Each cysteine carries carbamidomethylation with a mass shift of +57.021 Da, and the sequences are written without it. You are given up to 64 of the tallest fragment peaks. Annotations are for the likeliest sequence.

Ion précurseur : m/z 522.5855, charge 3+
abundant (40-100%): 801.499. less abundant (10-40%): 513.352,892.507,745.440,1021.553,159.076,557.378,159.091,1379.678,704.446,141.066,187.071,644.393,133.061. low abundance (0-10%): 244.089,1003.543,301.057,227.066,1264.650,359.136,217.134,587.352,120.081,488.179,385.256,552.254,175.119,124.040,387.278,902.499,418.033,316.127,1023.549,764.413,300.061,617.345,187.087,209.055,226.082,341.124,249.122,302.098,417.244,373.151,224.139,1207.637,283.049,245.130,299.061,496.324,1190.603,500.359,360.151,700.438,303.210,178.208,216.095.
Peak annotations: immonium F (120.08), a2 (159.08), immonium W (159.09), b2 (187.07), internal FT (249.12), b3 (302.10), internal WE (316.13), internal DGW (359.14), internal GWE (373.15), internal EDGW (488.18), y4-17 (496.32), y4 (513.35), y5 (644.39), y6 (745.44), y7 (892.51), y8-18 (1003.54), y8 (1021.55), y9-17 (1190.60), y9 (1207.64), y10 (1264.65), y11 (1379.68)
Shortlist:
1) GEDGWEFTMPLRK, probability 99%
Modified residues: none; Formula: C70H104N18O21S; Monoisotopic mass: 1564.7344 Da; Matched intensity: 49%; Protein: Oxysterol-binding protein (LOC113505356, A0A7E5WUH5); Protein positions: 700-712; Species: Trichoplusia ni

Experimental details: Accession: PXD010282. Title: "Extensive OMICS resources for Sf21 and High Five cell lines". The study's record names Spodoptera frugiperda and Trichoplusia ni. Recorded for this sample: strain: High Five; material: cells; extract: tryptic peptides, high pH reversed-phase prefractionated; method: MaxQuant Andromeda peak list, HCD FTMS. The digestion used trypsin. These are deconvoluted peaks, so an ion of higher charge, the precursor included, can appear at its 1+ m/z.